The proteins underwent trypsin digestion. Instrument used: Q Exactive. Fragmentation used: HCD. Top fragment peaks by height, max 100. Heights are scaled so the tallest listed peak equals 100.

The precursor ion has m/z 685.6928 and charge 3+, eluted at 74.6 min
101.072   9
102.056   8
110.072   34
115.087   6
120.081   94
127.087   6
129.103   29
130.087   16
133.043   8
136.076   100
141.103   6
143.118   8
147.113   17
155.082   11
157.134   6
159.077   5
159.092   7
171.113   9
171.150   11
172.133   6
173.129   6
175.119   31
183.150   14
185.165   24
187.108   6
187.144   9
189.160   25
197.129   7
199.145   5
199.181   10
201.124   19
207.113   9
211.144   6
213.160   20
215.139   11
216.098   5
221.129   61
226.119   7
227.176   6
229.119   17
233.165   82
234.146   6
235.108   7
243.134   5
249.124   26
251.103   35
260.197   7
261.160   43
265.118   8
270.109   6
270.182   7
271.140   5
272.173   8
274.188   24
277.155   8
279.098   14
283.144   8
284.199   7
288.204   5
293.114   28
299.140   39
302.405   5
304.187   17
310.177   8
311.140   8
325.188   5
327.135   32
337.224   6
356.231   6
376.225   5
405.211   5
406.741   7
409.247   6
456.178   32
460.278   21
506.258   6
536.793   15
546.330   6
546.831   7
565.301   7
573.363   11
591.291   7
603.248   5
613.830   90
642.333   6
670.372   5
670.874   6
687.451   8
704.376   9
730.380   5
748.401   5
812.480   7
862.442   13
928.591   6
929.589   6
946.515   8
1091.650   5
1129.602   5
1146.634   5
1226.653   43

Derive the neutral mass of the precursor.
2054.057 Da, from (m/z − 1.00728) × 3.

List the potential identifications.
IFYYEIPGPINK[+114.0429]TTER - almost certain

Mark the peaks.
m/z 136.076: immonium Y
m/z 120.081: immonium F
m/z 613.830: y(10)(2+)
m/z 233.165: a(2)
m/z 1226.653: y(10)
m/z 261.160: b(2)
m/z 456.178: int YYE
m/z 175.119: y(1)
m/z 536.793: y(8)(2+)
m/z 862.442: y(6)
m/z 102.056: immonium E
m/z 565.301: y(9)(2+)
m/z 670.874: y(11)(2+) iso1
m/z 506.258: y(4)
m/z 603.248: int FYYE
m/z 670.372: y(11)(2+)
m/z 405.211: y(3)
m/z 748.401: y(5)
m/z 325.188: int PIN
m/z 730.380: y(5)-H2O
m/z 1129.602: y(9)

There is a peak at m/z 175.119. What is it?
m/z 175.119: y(1), the last residue (R), charge 1+.